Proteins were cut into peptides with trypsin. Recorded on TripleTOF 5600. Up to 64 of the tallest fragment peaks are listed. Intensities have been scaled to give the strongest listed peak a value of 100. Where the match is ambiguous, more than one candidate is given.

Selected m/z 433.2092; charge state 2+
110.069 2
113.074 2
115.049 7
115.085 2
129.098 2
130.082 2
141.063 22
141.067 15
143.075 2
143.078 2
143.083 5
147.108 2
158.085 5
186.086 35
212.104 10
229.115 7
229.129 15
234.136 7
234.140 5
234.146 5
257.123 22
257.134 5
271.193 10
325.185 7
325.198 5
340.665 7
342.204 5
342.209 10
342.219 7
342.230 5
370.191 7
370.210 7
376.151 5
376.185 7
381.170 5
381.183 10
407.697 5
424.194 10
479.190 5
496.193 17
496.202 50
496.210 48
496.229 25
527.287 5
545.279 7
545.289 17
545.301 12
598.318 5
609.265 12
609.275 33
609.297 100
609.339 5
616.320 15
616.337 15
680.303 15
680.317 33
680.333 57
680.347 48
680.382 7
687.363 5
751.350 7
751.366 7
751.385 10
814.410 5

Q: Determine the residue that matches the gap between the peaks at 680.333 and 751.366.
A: Delta = 71.033; match: alanine (A) (residue mass 71.037).

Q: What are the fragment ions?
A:
y2 +SK 234.146
y3 +M[Oxidation] 381.183
y4 +D 496.210
y5 +L 609.297
y6 +A 680.333
y6++ 340.665
y7 +A 751.366
y7++ 376.185
b2 +GG 115.049
b3 +A 186.086
b4 +A 257.123
b5 +L 370.210
y4-NH3 479.190
y7-CH4SO 687.363
a4 229.129

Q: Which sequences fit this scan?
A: GGAALDM[Oxidation]SK [near certain, 99%]

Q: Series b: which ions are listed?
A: b2, b3, b4 and b5.

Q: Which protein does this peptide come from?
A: 5-methyltetrahydropteroyltriglutamate--homocysteine methyltransferase (Q39586), residues 97 to 105; the same sequence is also encoded elsewhere (other genes: 1).

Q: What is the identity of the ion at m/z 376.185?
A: The ion at m/z 376.185 is y7++, corresponding to the last 7 residues (AALDMSK), charge 2+.

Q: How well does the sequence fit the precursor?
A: By calculation the m/z is 433.2078, which means an error of +3.1 ppm.